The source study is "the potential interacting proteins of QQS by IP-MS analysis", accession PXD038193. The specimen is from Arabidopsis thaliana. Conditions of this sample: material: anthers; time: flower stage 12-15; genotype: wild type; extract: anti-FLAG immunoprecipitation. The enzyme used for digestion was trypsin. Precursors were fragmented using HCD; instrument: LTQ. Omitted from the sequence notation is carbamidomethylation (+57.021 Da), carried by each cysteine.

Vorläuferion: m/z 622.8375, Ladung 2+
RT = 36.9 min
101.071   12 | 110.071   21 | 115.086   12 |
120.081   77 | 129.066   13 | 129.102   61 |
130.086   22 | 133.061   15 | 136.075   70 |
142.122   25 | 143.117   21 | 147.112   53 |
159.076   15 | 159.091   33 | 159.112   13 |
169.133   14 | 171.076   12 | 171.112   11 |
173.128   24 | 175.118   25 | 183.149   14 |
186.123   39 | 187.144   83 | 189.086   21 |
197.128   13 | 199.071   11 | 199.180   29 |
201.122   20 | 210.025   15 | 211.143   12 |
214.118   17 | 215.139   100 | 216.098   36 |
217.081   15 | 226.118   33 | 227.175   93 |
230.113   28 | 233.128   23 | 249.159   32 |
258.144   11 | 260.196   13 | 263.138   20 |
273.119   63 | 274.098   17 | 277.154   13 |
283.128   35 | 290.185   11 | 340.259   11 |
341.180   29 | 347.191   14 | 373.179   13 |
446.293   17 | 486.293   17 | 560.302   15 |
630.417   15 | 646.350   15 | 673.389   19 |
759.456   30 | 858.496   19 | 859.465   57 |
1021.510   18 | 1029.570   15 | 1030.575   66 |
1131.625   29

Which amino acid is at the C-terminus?
Lysine [K].

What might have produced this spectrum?
TNGIWLNVAEK [99%]

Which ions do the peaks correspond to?
* 129.102 = y(1)-H2O+
* 130.086 = y(1)-NH3+
* 147.112 = y(1)+
* 159.091 = immonium W
* 199.071 = b(2)-NH3+
* 216.098 = b(2)+
* 258.144 = y(2)-H2O+
* 273.119 = b(3)+
* 347.191 = y(3)+
* 560.302 = y(5)+
* 673.389 = y(6)+
* 859.465 = y(7)+
* 1029.570 = y(9)+
Another precursor seems to contribute: ITGDVEAISLVK (2+), giving b(2)+ 215.139, y(4)+ 446.293, y(6)+ 630.417, y(7)+ 759.456, y(10)+ 1030.575, y(11)+ 1131.625